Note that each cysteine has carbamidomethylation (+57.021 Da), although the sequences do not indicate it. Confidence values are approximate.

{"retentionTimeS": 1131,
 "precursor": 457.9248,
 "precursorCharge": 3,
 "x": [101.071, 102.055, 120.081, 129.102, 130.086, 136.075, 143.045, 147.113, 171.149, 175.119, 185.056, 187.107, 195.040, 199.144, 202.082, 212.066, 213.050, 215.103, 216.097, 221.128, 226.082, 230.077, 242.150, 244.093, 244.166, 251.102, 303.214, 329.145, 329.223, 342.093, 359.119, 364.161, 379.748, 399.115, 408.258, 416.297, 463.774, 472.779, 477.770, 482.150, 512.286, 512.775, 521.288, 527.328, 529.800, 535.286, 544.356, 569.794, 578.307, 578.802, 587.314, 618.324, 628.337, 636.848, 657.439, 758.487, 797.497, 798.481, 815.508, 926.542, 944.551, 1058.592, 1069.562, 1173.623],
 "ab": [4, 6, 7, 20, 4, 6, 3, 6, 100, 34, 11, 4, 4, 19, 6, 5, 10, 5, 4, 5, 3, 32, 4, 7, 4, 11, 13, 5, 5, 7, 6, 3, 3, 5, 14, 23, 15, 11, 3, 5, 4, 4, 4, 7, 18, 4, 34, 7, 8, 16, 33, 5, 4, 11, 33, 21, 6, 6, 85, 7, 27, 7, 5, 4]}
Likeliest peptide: VVDNEGTLQLKR
Conf.: high, 99%
PTMs: none | Explained intensity: 81% | Bond coverage: 11 of 11 | Order not shown by the fragments: none
Fragment ions: 175.119 [y1] | 303.214 [y2] | 416.297 [y3] | 544.356 [y4] | 657.439 [y5] | 329.223 [y5++] | 758.487 [y6] | 379.748 [y6++] | 815.508 [y7] | 408.258 [y7++] | 944.551 [y8] | 472.779 [y8++] | 1058.592 [y9] | 529.800 [y9++] | 1173.623 [y10] | 587.314 [y10++] | 636.848 [y11++] | 199.144 [b2] | 527.328 [y4-NH3] | 797.497 [y7-H2O] | 798.481 [y7-NH3] | 926.542 [y8-H2O] | 463.774 [y8-H2O++] | 521.288 [y9-NH3++] | 578.307 [y10-H2O++] | 578.802 [y10-NH3++] | 628.337 [y11-NH3++] | 171.149 [a2] | 187.107 [VD-CO internal] | 202.082 [DN-CO internal] | 215.103 [VD internal] | 216.097 [NE-CO internal] | 226.082 [NE-H2O internal] | 230.077 [DN internal] | 242.150 [LQ internal] | 244.093 [NE internal] | 329.145 [VDN internal] | 359.119 [DNE internal] | 101.071 [imm Q] | 102.055 [imm E]

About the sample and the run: Sample source (organism): Homo sapiens. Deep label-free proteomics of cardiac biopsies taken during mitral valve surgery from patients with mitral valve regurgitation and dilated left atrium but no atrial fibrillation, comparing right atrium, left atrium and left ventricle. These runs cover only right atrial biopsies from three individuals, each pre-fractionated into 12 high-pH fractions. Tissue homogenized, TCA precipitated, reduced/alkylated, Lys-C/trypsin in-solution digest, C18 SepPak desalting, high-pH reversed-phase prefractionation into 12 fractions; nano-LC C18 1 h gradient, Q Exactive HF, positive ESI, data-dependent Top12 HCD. The sample: material: right atrium biopsy; clinical group: mitral valve regurgitation; fraction: 8. Protease: trypsin. The spectra were recorded with HCD fragmentation.